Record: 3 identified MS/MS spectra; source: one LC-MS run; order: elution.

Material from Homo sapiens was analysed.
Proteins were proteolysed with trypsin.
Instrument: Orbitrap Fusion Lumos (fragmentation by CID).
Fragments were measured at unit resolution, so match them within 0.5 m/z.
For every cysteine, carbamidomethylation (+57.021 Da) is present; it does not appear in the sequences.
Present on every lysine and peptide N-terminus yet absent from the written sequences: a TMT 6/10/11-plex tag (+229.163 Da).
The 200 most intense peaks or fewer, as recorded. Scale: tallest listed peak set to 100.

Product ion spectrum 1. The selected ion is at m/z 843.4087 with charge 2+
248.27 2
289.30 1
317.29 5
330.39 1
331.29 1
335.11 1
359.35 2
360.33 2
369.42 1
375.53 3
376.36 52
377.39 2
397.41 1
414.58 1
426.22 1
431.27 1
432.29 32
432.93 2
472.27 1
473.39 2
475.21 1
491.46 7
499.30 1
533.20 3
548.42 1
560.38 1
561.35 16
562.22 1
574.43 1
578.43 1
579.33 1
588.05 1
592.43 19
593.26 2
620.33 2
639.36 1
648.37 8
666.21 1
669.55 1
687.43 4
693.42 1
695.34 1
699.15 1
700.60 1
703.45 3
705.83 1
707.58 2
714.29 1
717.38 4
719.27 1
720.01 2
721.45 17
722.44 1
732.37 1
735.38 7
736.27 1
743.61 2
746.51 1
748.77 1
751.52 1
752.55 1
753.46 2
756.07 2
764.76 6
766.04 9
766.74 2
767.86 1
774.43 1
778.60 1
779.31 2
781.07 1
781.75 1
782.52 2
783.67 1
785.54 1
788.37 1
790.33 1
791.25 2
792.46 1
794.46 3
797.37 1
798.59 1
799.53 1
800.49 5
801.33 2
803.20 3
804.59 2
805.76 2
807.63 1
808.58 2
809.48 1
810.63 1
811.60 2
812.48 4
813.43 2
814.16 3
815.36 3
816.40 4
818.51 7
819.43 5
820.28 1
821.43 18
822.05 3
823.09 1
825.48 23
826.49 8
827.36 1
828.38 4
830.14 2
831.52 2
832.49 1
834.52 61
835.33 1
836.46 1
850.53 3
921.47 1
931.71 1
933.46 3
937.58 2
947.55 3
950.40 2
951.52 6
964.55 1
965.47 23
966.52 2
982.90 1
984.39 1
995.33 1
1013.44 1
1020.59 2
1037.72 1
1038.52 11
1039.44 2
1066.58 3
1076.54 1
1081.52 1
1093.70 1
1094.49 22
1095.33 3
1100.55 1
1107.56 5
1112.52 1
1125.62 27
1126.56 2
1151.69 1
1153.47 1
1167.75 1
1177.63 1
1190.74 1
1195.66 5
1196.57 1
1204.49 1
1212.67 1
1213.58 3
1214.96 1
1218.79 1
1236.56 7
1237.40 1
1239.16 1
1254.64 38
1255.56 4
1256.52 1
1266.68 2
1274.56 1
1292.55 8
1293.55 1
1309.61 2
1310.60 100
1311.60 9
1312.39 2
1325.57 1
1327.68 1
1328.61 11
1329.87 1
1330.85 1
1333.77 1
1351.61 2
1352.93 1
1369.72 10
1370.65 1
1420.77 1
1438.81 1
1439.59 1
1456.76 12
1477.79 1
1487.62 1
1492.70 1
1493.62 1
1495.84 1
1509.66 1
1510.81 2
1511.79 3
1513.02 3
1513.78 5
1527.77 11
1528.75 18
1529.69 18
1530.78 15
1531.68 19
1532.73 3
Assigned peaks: 376.36: y1 +K, 491.46: y2 +D, 592.43: y3 +T, 721.45: y4 +E, 850.53: y5 +E, 951.52: y6 +T, 1038.52: y7 +S, 1125.62: y8 +S, 1254.64: y9 +E, 1369.72: y10 +D, 317.29: b1 +S, 432.29: b2 +D, 561.35: b3 +E, 648.37: b4 +S, 735.38: b5 +S, 965.47: b7 +TE, 1094.49: b8 +E, 1195.66: b9 +T, 1310.60: b10 +D, 703.45: y4-H2O, 933.46: y6-H2O, 1107.56: y8-H2O, 1236.56: y9-H2O, 717.38: b5-H2O, 818.51: b6-H2O, 947.55: b7-H2O, 1292.55: b10-H2O, 937.58: a7, 1066.58: a8, 834.52: precursor-H2O²⁺, 377.39: y1 13C, 562.22: b3 13C, 593.26: y3 13C, 722.44: y4 13C, 736.27: b5 13C, 966.52: b7 13C, 1039.44: y7 13C, 1095.33: b8 13C, 1126.56: y8 13C, 1196.57: b9 13C, 1237.40: y9-H2O 13C, 1255.56: y9 13C, 1293.55: b10-H2O 13C, 1311.60: b10 13C, 1370.65: y10 13C
Best candidate: SDESSTEETDK (99%)
PTMs: only the fixed ones
Calculated monoisotopic mass: 1684.8045 Da
Mass error: -1.0 ppm
Matched intensity: 59%
Cleavages seen: 10 of 10
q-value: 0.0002
Measured neutral mass: 1684.803 Da

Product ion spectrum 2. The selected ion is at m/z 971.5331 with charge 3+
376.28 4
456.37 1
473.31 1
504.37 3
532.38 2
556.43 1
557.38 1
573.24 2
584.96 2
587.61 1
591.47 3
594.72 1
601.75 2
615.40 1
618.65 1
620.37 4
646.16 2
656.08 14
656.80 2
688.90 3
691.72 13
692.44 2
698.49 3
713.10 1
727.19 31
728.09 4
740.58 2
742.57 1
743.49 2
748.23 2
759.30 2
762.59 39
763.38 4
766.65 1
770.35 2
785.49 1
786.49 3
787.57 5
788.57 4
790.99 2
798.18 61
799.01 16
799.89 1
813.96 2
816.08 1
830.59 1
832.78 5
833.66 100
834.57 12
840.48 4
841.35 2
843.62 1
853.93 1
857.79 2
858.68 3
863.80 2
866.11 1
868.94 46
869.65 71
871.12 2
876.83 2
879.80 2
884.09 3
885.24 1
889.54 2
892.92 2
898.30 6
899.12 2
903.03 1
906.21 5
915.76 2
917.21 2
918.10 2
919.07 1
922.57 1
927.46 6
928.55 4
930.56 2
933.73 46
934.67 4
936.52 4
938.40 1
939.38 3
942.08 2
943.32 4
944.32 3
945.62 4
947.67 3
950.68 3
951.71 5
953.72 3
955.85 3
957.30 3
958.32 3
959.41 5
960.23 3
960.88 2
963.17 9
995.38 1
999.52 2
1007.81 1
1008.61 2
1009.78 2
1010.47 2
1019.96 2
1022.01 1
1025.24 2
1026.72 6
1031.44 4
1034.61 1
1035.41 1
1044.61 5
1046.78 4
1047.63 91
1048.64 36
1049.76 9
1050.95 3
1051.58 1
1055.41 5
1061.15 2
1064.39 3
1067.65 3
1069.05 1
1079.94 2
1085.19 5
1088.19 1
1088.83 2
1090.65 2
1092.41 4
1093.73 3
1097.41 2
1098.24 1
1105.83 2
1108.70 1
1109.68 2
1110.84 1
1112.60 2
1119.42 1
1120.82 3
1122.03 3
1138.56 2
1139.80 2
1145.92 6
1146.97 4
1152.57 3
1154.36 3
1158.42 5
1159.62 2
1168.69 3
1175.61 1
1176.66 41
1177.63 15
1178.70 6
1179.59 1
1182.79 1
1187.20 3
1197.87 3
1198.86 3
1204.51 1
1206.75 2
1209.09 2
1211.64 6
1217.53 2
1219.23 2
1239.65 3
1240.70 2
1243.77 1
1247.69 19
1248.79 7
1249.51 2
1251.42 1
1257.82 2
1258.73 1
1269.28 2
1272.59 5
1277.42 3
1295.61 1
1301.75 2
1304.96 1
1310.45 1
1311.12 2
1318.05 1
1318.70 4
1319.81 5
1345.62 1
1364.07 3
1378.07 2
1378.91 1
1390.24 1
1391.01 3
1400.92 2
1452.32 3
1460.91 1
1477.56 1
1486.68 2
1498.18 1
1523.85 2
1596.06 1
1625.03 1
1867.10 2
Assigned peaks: 376.28: y1 +K, 504.37: y3 +GA, 591.47: y4 +S, 787.57: y6 +PV, 950.68: y7 +Y, 1047.63: y8 +P, 1176.66: y9 +E, 1247.69: y10 +A, 1318.70: y11 +A, 1206.75: y26²⁺, 927.46: b9, 1026.72: b10 +V, 1168.69: b12 +AA, 1239.65: b13 +A, 656.08: b14²⁺ +A, 691.72: b15²⁺ +A, 727.19: b16²⁺ +A, 762.59: b17²⁺ +A, 798.18: b18²⁺ +A, 833.66: b19²⁺ +A, 868.94: b20²⁺ +A, 933.73: b21²⁺ +E, 1008.61: b10-H2O, 928.55: b9 13C, 1009.78: b10-H2O 13C, 1048.64: y8 13C, 1177.63: y9 13C, 1240.70: b13 13C, 1248.79: y10 13C
Best candidate: EAAAAAAAAVAAAAAAAAAAEPYPVSGAK (99%)
PTMs: only the fixed ones
Calculated monoisotopic mass: 2911.5809 Da
Mass error: -1.2 ppm
Matched intensity: 55%
Cleavages seen: 18 of 28
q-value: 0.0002
Measured neutral mass: 2911.577 Da

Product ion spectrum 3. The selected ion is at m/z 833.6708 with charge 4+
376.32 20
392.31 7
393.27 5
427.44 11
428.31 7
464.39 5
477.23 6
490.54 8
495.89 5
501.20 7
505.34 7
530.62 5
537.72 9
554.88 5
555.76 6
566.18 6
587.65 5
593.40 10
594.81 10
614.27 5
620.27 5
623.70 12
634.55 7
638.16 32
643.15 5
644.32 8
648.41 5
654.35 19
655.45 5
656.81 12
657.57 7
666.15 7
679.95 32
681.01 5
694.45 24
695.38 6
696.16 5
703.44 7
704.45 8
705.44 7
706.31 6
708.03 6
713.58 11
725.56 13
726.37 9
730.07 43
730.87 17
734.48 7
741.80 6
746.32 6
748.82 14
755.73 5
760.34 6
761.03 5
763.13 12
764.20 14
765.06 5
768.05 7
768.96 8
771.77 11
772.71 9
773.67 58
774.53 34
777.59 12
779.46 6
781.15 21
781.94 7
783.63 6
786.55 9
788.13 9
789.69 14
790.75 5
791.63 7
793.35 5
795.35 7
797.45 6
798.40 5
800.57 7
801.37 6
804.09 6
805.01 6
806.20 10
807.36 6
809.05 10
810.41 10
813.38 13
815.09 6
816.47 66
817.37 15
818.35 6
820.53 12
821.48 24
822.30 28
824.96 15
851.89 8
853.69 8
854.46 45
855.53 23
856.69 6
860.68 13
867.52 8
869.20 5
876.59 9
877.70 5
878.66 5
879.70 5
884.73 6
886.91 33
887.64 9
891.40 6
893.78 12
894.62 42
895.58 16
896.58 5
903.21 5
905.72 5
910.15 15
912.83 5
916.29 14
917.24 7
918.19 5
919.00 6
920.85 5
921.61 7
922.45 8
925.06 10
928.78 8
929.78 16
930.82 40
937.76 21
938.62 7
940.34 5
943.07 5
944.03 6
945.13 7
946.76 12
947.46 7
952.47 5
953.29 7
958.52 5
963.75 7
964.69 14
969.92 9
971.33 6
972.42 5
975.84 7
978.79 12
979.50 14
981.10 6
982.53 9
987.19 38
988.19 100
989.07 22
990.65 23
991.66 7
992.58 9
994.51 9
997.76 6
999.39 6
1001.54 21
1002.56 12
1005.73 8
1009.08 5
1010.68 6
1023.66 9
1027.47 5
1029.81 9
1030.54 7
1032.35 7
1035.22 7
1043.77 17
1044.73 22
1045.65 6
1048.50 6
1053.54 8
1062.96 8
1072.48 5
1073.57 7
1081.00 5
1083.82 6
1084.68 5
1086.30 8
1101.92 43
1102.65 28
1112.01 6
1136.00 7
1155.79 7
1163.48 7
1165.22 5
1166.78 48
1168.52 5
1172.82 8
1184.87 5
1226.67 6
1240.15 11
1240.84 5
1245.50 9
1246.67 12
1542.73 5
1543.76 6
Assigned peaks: 638.16: y11²⁺, 694.45: y12²⁺ +L, 730.07: y13²⁺ +A, 773.67: y14²⁺ +S, 886.91: y16²⁺ +LL, 987.19: y18²⁺ +DS, 1101.92: y20²⁺ +DL, 654.35: b4, 725.56: b5 +A, 854.46: b6 +E, 1001.54: b7 +F, 1245.50: b9 +ED, 679.95: b10²⁺ +L, 937.76: b15²⁺, 1029.81: b17²⁺ +AL, 893.78: y24³⁺ or b14²⁺, 655.45: b4 13C, 855.53: b6 13C, 1002.56: b7 13C
Best candidate: GFGYAEFEDLDSLLSALSLNEESLGNRR (99%)
PTMs: only the fixed ones
Calculated monoisotopic mass: 3330.6571 Da
Mass error: -0.9 ppm
Matched intensity: 22%
Cleavages seen: 12 of 27
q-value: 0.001
Measured neutral mass: 3330.654 Da